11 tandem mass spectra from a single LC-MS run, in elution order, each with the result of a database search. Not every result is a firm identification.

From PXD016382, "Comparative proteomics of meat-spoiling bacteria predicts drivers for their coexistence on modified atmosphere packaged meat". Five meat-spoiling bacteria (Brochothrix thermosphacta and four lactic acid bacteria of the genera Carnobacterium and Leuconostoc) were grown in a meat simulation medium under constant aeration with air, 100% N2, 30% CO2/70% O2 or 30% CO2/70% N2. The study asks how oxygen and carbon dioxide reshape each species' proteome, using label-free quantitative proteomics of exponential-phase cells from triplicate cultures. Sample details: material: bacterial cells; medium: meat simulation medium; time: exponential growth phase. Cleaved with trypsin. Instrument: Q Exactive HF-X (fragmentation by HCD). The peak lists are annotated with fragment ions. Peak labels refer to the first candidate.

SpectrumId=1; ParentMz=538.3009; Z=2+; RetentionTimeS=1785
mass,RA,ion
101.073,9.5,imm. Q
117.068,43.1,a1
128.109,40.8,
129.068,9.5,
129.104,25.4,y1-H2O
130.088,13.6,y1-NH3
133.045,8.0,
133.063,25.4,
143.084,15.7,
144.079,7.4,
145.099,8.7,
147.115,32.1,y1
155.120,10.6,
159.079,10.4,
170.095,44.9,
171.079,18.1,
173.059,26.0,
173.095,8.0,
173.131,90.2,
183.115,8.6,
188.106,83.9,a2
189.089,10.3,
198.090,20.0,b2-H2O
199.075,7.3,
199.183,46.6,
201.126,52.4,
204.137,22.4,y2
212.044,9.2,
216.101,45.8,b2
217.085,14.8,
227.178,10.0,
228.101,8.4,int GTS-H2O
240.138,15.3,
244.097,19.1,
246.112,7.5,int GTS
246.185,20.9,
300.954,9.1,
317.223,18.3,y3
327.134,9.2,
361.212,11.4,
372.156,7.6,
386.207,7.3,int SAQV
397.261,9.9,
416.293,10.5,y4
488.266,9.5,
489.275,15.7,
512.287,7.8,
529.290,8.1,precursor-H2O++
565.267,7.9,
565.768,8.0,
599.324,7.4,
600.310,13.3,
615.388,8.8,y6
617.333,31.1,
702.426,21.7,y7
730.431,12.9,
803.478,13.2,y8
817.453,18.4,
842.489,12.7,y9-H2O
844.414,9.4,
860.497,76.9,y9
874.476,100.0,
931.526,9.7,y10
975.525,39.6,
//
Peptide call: (cam)-SAGTSAQVLGK, probability 0.70 / another sequence or form, probability 0.30
Neutral mass: 1074.587 Da
Probably co-isolated: VTGSIQQDVK (2+, m/z 537.79): b2 201.126, y2 246.185, y3 361.212, y4 489.275, y5 617.333, y7 817.453, y8 874.476, y9 975.525

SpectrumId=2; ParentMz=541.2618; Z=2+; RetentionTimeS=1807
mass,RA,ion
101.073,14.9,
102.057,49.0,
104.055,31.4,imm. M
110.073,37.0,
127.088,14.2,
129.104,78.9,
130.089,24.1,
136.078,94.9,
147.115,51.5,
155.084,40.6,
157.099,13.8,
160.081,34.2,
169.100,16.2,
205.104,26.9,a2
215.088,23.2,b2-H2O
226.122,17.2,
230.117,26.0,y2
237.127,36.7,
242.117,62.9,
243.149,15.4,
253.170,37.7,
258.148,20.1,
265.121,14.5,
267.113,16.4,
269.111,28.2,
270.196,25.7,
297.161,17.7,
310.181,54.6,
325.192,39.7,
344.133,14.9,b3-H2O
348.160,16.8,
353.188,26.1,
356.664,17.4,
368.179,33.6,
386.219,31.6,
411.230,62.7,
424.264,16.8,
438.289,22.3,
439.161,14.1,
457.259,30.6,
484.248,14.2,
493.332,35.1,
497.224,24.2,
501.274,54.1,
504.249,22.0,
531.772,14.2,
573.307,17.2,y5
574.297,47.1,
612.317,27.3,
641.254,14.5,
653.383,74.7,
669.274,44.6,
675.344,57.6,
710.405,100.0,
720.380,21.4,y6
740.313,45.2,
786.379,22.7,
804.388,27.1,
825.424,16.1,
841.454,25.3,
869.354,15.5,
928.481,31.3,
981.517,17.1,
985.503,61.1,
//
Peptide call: MTEFTNKPN, probability 0.45 / another sequence or form, probability 0.55
Neutral mass: 1080.509 Da

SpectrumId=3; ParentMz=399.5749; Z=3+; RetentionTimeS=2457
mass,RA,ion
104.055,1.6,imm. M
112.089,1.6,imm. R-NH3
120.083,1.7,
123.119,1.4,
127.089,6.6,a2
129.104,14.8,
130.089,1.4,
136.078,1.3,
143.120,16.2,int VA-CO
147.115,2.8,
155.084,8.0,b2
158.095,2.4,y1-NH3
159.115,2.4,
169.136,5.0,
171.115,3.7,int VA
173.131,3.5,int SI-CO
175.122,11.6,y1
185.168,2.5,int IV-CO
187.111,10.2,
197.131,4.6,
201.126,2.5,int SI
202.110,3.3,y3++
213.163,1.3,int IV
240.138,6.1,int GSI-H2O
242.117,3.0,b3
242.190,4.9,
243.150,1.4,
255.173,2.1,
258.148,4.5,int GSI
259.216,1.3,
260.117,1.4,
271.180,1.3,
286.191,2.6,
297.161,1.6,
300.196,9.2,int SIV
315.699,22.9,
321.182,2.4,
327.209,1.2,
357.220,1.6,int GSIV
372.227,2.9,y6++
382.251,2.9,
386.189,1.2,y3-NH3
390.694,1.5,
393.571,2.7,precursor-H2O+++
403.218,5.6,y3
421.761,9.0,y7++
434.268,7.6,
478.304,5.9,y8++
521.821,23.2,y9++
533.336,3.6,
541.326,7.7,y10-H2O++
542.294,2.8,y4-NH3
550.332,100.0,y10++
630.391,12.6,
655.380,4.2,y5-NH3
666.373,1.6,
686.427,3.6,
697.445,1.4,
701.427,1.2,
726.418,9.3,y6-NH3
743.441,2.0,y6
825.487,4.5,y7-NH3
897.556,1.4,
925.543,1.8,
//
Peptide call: PGSIVAIRPMR, probability 0.99
Monoisotopic mass: 1195.6859 Da; Explained intensity: 68%; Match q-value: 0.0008; Neutral mass: 1195.703 Da

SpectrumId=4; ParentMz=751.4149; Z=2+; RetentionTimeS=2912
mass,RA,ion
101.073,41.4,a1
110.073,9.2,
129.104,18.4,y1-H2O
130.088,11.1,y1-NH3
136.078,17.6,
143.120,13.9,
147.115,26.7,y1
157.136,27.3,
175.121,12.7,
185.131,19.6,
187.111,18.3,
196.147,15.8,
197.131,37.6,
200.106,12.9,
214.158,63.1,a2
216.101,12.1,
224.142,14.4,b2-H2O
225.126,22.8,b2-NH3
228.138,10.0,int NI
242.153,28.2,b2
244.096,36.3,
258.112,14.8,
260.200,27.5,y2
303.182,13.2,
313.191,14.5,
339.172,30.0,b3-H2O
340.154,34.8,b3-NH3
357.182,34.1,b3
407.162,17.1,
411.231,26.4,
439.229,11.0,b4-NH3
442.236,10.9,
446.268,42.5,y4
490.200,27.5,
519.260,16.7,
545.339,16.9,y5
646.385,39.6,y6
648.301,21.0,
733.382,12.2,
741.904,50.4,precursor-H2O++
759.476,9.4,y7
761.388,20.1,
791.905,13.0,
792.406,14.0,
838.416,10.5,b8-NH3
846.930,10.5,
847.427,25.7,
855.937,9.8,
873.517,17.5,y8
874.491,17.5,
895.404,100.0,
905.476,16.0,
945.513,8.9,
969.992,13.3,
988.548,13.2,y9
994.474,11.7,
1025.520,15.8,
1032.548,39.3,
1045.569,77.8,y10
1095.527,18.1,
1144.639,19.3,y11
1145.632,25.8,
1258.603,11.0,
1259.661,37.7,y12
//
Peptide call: QLDVGDNITVGEIK at M+1, probability 0.99
Monoisotopic mass: 1499.7831 Da; Explained intensity: 48%; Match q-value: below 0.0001; Neutral mass: 1500.815 Da (M+1 peak)

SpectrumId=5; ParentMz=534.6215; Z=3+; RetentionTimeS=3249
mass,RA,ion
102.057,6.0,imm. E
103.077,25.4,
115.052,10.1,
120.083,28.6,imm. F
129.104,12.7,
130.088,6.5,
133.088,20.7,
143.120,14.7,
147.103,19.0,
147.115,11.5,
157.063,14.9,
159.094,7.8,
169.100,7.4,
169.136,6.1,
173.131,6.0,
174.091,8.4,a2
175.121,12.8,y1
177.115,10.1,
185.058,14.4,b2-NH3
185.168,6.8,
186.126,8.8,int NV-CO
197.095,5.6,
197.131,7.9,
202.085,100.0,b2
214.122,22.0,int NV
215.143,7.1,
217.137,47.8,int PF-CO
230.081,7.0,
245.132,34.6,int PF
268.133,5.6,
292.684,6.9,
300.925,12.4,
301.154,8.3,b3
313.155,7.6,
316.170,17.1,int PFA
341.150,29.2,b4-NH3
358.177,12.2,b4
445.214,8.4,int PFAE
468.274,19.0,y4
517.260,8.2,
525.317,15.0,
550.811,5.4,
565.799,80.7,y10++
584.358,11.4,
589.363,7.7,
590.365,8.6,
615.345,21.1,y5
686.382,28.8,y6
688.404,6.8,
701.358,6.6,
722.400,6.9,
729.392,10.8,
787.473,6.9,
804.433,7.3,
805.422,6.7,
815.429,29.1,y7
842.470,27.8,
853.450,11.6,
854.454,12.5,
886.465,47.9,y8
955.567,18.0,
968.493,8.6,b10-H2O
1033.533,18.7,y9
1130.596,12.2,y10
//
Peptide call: SNVGIPFAEAFGHVR at M+1, probability 0.99
Monoisotopic mass: 1599.8158 Da; Explained intensity: 60%; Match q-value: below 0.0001; Neutral mass: 1600.843 Da (M+1 peak)

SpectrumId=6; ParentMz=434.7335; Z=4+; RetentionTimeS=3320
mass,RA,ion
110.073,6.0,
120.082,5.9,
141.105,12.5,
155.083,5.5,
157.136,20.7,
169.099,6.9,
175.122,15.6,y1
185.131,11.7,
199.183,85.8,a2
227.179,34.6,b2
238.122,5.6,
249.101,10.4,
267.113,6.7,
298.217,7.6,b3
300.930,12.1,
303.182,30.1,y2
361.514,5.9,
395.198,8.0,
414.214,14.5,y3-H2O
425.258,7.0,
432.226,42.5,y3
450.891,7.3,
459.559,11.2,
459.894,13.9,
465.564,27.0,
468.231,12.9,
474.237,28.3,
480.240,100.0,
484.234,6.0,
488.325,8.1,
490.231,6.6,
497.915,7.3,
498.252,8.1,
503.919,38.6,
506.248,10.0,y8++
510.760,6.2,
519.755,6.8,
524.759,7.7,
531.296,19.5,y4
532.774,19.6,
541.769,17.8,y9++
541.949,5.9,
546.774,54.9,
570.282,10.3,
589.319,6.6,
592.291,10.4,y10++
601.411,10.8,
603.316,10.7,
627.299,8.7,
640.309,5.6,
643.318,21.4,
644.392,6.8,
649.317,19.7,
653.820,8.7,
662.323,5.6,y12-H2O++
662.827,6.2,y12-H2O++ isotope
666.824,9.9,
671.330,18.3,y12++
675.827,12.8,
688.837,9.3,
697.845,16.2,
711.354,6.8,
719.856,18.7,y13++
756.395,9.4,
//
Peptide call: LLAPGTTAVTELVEQR + a calcium ion in place of two protons (+37.947 Da) (site open), probability 0.90
Neutral mass: 1734.905 Da

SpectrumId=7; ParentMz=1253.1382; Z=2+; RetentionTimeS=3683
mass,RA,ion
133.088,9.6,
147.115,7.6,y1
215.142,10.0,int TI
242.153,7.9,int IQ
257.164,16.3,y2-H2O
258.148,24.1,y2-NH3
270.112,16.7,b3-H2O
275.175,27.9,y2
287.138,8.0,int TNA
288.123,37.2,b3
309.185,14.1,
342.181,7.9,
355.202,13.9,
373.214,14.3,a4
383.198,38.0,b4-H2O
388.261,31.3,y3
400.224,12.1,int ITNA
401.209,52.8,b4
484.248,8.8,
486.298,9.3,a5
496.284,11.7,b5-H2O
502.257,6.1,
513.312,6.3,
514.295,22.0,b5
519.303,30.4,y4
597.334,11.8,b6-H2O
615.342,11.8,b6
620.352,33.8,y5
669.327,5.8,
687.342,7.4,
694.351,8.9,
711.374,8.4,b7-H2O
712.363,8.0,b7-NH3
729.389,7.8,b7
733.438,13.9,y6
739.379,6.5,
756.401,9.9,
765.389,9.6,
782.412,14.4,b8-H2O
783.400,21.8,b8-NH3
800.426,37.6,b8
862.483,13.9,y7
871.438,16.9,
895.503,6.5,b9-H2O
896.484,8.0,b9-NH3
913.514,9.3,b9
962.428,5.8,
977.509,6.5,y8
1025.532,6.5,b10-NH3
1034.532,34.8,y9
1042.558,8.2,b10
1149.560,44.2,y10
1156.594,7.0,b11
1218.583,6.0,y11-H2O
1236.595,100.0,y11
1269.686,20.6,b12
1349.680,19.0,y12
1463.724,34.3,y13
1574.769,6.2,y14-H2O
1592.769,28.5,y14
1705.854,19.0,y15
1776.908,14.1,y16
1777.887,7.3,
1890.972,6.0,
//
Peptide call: ADTIITNALENISN(deam)GDELTMIQK, probability 0.99
Monoisotopic mass: 2504.2316 Da; Explained intensity: 86%; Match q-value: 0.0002; Neutral mass: 2504.262 Da

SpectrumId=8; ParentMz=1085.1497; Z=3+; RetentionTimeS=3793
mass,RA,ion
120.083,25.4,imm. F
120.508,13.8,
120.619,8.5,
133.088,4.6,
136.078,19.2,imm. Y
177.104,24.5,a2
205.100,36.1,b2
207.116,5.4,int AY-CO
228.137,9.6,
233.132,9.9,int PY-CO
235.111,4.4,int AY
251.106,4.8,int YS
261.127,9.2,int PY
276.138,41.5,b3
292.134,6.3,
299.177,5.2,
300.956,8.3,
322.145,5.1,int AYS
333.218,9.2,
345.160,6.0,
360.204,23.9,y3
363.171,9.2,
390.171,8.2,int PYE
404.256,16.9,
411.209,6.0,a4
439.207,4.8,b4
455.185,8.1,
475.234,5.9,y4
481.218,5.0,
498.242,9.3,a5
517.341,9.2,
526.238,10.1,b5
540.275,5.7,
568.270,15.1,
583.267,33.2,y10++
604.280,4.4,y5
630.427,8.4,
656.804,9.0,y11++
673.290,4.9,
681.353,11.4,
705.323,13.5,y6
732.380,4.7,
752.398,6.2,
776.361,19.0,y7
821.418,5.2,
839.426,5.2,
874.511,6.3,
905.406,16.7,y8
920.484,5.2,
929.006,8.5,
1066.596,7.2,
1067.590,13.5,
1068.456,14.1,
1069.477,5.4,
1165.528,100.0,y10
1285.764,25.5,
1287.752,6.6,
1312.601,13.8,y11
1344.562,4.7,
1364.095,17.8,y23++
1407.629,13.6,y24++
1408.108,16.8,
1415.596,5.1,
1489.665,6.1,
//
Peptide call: GFAYSPDDTLMHEFEEAFPYEATEDQGR at M+1, probability 0.90
Monoisotopic mass: 3251.3666 Da; Explained intensity: 61%; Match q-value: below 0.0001; Neutral mass: 3252.427 Da (M+1 peak)

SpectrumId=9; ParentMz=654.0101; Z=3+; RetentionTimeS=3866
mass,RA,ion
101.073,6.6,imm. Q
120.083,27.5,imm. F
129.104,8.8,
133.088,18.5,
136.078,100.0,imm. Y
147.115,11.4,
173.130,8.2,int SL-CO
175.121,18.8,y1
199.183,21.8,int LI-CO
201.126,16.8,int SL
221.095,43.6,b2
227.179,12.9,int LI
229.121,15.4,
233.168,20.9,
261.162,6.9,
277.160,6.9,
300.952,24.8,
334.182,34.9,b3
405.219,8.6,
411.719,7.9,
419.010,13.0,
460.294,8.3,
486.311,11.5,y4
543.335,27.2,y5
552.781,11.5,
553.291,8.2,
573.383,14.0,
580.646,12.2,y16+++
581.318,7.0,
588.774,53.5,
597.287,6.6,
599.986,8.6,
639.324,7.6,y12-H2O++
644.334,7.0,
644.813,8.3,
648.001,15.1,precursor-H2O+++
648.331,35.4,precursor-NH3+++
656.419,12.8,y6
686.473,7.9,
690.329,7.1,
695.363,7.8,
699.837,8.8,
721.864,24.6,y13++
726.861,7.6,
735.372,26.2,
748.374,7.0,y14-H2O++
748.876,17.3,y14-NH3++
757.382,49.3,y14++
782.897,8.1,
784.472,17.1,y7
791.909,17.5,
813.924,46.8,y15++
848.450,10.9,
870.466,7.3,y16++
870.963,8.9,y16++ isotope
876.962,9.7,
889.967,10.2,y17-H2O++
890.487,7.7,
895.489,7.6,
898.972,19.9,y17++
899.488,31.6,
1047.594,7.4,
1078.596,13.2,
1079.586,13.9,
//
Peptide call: YGLIAFASSLDQIGPITR, carrying a calcium ion in place of two protons (+37.947 Da) at an undetermined site, probability 0.90
Neutral mass: 1959.008 Da

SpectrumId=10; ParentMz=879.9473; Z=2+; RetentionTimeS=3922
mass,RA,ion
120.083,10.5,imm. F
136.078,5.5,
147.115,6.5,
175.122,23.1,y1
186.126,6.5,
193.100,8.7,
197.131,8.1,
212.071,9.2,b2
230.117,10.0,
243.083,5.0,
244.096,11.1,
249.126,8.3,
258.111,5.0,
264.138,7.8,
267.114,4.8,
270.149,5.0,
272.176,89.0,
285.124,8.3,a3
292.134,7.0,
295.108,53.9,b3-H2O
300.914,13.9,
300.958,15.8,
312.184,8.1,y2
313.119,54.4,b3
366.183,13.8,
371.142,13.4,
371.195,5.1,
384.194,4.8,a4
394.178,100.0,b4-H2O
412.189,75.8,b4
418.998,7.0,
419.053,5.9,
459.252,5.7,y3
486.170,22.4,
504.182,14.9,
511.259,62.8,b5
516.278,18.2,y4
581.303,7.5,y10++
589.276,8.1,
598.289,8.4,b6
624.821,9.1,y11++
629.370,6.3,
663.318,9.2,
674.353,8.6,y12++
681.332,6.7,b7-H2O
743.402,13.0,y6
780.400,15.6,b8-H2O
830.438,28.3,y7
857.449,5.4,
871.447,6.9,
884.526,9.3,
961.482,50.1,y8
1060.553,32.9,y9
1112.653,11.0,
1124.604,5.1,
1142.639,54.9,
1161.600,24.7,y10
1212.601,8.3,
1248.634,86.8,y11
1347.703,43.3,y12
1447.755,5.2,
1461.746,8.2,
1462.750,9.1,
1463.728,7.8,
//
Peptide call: N(-nh3)NTVVSTVMSNLGFHR, probability 0.35 / NN(-nh3)TVVSTVMSNLGFHR, probability 0.35 / another sequence or form, probability 0.30
Neutral mass: 1757.880 Da

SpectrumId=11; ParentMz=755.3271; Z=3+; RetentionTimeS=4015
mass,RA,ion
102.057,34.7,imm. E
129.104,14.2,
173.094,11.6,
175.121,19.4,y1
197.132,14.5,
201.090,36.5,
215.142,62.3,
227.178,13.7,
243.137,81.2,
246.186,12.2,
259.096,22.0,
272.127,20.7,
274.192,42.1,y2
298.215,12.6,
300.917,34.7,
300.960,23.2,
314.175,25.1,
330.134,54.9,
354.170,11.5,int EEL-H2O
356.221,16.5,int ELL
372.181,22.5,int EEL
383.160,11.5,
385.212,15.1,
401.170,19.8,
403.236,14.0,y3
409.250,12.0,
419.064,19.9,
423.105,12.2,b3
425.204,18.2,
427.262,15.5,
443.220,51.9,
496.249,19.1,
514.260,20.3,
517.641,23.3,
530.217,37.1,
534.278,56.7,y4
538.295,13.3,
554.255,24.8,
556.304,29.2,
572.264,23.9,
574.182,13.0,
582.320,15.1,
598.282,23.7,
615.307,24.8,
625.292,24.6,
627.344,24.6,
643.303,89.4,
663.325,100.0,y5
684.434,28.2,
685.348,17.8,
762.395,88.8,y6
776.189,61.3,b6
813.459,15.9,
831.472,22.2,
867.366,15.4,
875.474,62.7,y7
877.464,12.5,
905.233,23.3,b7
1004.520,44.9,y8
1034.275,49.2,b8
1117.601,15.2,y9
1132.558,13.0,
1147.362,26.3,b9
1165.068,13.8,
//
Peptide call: C(cam)DM(ox)VDDEELLELVEMEVR, carrying an aluminium ion in place of three protons (+23.958 Da) at an undetermined site, probability 0.90
Neutral mass: 2262.959 Da